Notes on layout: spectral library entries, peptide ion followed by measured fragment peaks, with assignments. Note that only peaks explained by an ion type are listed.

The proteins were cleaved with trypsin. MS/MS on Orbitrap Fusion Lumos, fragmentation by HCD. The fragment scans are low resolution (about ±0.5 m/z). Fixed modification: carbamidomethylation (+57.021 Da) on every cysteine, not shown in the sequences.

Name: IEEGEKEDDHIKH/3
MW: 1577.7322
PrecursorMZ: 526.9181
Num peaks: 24
156.0 69 y1
215.2 42 a2
243.2 33 b2
284.2 16 y2
325.3 8 y5^2
397.3 8 y3
489.4 9 y12^3
511.5 13 y8^2
521.3 7 prec-18^3
534.4 11 y4
591.7 17 b10^2
595.4 6 y10-18^2
604.5 32 y10^2
648.5 6 b11^2
649.3 7 y5
660.1 48 y11-18^2
669.1 90 y11^2
712.6 6 b12^2
733.6 100 y12^2
893.4 11 y7
930.5 5 b8
1164.5 11 b10-18
1182.6 20 b10
1183.5 11 b10 iso1
Confidence in the match: 99%

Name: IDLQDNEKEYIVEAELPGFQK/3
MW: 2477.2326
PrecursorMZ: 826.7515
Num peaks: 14
229.1 12 b2
479.3 12 y4
559.5 18 y10^2
576.3 100 y5
577.4 46 y5 iso1
689.5 11 y6
786.7 21 b13-18^2
889.5 41 y8
1018.6 21 y9
1067.6 11 b9-18
1085.5 24 b9
1117.7 32 y10
1248.7 23 b10
1249.6 17 b10 iso1
Confidence in the match: 99%

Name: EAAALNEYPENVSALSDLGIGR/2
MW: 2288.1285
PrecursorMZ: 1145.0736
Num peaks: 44
232.4 4 y2
244.4 4 a3
254.4 3 b3-18
272.4 6 b3
325.4 7 b4-18
343.4 8 b4
385.5 2 y4-17
402.5 6 y4
428.5 5 a5
438.4 3 b5-18
456.4 4 b5
515.5 16 y5
516.6 4 y5 iso1
553.4 5 b6-17
570.5 3 b6
630.5 3 y6
681.5 7 b7-18
714.6 3 y14^2
717.5 9 y7
718.5 3 y7 iso1
830.6 7 y8
831.6 3 y8 iso1
845.6 3 b8-17
862.6 3 b8
901.7 6 y9
988.7 19 y10
989.7 9 y10 iso1
1087.8 6 y11
1201.8 7 y12
1330.9 4 y13
1331.9 3 y13 iso1
1409.9 3 y14-18
1410.9 5 y14-17
1411.9 3 y14-17 iso1
1428.0 100 y14
1591.0 26 y15
1591.9 22 y15 iso1
1720.0 10 y16
1721.0 9 y16 iso1
1817.0 3 y17-17
1834.1 16 y17
1835.0 16 y17 iso1
1947.1 4 y18
1948.0 4 y18 iso1
Confidence in the match: 99%

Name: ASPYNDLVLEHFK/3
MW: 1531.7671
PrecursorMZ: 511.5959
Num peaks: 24
159.1 29 b2
294.2 13 y2
337.2 14 y5^2
401.3 13 b4-18
431.3 27 y3
432.3 11 y3 iso1
459.1 67 y11^3
558.1 17 y9^2
560.3 42 y4
561.3 14 y4 iso1
639.5 27 y10^2
673.4 100 y5
674.4 50 y5 iso1
688.1 60 y11^2
761.5 14 b7
772.5 49 y6
773.5 22 y6 iso1
885.6 21 y7
1000.5 20 y8
1001.5 11 y8 iso1
1114.7 33 y9
1115.6 24 y9 iso1
1277.7 18 y10
1278.7 15 y10 iso1
Confidence in the match: 99%